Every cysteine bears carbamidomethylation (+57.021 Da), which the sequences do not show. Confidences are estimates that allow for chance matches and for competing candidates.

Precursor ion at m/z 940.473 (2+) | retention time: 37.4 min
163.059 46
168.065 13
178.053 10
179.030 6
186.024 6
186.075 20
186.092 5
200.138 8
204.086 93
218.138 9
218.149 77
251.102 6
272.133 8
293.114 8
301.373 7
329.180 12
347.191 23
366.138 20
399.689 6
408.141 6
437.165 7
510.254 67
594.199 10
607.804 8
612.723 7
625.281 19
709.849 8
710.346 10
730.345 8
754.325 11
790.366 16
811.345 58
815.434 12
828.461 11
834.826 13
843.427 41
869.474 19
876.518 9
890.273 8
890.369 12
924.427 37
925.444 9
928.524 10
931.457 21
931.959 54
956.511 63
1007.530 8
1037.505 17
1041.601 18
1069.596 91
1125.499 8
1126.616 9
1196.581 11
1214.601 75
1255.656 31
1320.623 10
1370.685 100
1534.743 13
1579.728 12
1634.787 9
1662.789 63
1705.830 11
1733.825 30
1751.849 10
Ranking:
1) RDISSGNILLGEDYEAK | high
PTMs: none | Monoisotopic mass: 1878.9323 Da | Explained intensity: 62% | Cleavages seen: 11 of 16 | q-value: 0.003 | Cleavage: one end was not made by the enzyme
Fragment matches:
* 200.138 = y2-H2O
* 218.149 = y2
* 272.133 = b2
* 293.114 = int(YE)
* 329.180 = y3-H2O
* 347.191 = y3
* 408.141 = int(EDY)
* 510.254 = y4
* 625.281 = y5
* 730.345 = b7
* 754.325 = y6
* 811.345 = y7
* 815.434 = a8
* 843.427 = b8
* 924.427 = y8
* 931.457 = p-H2O++
* 931.959 = p-NH3++
* 956.511 = b9
* 1037.505 = y9
* 1041.601 = a10
* 1069.596 = b10
* 1126.616 = b11
* 1255.656 = b12
* 1370.685 = b13
* 1634.787 = a15
* 1662.789 = b15
* 1705.830 = y16-H2O
* 1733.825 = b16

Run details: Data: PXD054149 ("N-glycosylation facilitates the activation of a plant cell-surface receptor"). This one is from Arabidopsis thaliana. Recorded for this sample: material: seedlings, MIK2-HA gel band; genotype: 35S::MIK2-HA overexpression; time: 2 weeks; medium: 1/2 MS plates; extract: anti-HA immunoprecipitation, in-gel trypsin digest. The digestion used trypsin. Peptides were fragmented with HCD and the spectra were recorded on Orbitrap Fusion Lumos.